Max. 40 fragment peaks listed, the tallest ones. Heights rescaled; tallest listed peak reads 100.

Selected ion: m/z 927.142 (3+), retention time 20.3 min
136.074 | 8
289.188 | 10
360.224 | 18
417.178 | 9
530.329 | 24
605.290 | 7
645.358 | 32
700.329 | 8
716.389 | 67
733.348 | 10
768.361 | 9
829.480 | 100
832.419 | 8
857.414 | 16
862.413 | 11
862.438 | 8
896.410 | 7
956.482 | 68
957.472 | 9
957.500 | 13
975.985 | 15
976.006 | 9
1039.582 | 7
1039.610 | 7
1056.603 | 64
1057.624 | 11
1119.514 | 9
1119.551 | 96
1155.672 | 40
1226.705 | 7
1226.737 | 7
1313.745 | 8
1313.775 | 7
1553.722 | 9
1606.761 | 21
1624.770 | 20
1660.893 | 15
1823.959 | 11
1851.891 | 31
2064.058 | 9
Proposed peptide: KQDPSGPFVYPSYSAVQVIADGIAAAK - 0.90
Modified residues: none; Formula: C127H195N31O39; Backbone bonds with an ion: 14 of 26; Organism: Pseudomonas syringae
Ion assignments:
136.074 | 8 [imm Y]
289.188 | 10 [y3]
360.224 | 18 [y4]
417.178 | 9 [?]
530.329 | 24 [y6]
605.290 | 7 [int. PSYSAV]
645.358 | 32 [y7]
700.329 | 8 [?]
716.389 | 67 [y8]
733.348 | 10 [?]
768.361 | 9 [b14-H2O++]
829.480 | 100 [y9]
832.419 | 8 [?]
857.414 | 16 [b8]
862.413 | 11 [b16++]
862.438 | 8 [?]
896.410 | 7 [?]
956.482 | 68 [b9]
957.472 | 9 [?]
957.500 | 13 [?]
975.985 | 15 [b18++]
976.006 | 9 [?]
1039.582 | 7 [y11-NH3]
1039.610 | 7 [?]
1056.603 | 64 [y11]
1057.624 | 11 [?]
1119.514 | 9 [?]
1119.551 | 96 [b10]
1155.672 | 40 [y12]
1226.705 | 7 [y13]
1226.737 | 7 [?]
1313.745 | 8 [y14]
1313.775 | 7 [?]
1553.722 | 9 [b14]
1606.761 | 21 [b15-H2O]
1624.770 | 20 [b15]
1660.893 | 15 [y17]
1823.959 | 11 [y18]
1851.891 | 31 [b17]
2064.058 | 9 [b19]

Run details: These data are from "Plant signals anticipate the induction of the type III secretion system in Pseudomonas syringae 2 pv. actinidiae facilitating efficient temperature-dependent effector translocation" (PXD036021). The sample analysed here came from Pseudomonas syringae. Proteolysis: trypsin. The spectra were recorded on TripleTOF 5600.